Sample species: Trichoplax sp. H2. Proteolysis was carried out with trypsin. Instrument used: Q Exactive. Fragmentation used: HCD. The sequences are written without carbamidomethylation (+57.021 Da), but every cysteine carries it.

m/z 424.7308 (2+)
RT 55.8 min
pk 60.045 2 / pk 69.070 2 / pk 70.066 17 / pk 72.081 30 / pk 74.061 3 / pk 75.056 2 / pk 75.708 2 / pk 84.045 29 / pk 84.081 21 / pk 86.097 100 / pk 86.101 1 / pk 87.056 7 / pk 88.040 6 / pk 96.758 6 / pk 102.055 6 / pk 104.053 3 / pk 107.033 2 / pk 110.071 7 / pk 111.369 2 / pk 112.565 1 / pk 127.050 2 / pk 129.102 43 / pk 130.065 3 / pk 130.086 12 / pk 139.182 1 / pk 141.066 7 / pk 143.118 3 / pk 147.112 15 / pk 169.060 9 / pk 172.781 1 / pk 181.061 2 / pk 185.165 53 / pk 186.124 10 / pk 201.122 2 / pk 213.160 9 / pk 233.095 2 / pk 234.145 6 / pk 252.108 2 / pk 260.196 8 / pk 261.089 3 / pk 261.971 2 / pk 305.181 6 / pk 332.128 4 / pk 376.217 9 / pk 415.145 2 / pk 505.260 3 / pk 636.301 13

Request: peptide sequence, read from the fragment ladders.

With a charge of 2+, the precursor at m/z 424.7308 amounts to 847.447 Da as a neutral molecule.

Here is the y series, read from the C-terminus and starting from water plus a proton (19.018):
y1 147.112: +128.094 = K
y2 234.145: +87.033 = S
y3 305.181: +71.036 = A
y4 376.217: +71.036 = A
y5 505.260: +129.043 = E
y6 636.301: +131.041 = M
Remaining mass between the last y ion and MH+: 212.15 = a gap consistent with L/I + V

Together the steps give {212.15}MEAASK, with each open stretch written as its mass.

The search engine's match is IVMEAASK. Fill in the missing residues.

IV weighs 212.152, for the gap of 212.15.
Peptide mass: 847.447 Da (calculated).

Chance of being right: 99%
Ions assigned:
60.045	imm S
72.081	imm V
84.045	imm E-H2O
84.081	imm K-NH3
86.097	imm L/I
102.055	imm E
104.053	imm M
129.102	y1-H2O
130.086	y1-NH3
147.112	y1
185.165	a2
213.160	b2
233.095	internal ME-CO
234.145	y2
261.089	internal ME
305.181	y3
332.128	internal MEA
376.217	y4
505.260	y5
636.301	y6